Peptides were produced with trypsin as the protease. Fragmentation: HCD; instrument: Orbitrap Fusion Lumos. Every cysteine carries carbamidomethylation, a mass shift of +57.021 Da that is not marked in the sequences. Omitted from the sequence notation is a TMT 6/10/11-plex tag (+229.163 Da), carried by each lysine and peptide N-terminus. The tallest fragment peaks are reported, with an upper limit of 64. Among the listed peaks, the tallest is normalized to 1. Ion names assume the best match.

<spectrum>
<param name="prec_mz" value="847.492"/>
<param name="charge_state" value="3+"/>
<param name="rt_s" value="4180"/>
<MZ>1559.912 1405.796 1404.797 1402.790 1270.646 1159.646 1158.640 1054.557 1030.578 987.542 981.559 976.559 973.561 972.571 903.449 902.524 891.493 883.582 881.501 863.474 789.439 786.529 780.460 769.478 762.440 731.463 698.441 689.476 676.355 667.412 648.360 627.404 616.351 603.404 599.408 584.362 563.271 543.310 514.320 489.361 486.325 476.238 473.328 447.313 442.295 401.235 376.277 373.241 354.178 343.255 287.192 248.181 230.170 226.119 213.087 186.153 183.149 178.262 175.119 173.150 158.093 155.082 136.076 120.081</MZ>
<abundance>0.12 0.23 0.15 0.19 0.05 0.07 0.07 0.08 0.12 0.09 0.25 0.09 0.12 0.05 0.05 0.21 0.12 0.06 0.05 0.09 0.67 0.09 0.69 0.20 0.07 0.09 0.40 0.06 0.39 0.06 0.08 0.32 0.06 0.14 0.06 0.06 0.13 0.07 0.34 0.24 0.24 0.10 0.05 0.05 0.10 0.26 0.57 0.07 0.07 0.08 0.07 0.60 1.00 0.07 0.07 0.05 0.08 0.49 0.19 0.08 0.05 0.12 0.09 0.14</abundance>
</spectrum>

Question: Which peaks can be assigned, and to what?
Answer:
immonium F	120.08
y1-NH3	158.09
y1	175.12
tag ion	230.17
b1	287.19
a2	373.24
b2	401.24
a3	486.33
b3	514.32
int. PEK	584.36
a4	599.41
b4	627.40
y9²⁺	667.41
b5	698.44
b6	769.48
y11²⁺	780.46
y7	863.47
int. PEKLFQ	972.57
y8	976.56
b8	981.56
y11	1559.91

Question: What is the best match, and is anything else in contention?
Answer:
  GNIIAAPDPEKLFQLTQAR, probability 99%
Probably mixed in: MDSLLIAGQINTYCQNIK (3+), giving y1 376.28, b2 476.24, y2 489.36, b3 563.27, y3 603.40, b4 676.36, y4 731.46, b5 789.44, y5 891.49, b6 902.52, b7 973.56, b8 1030.58, y6 1054.56, b9 1158.64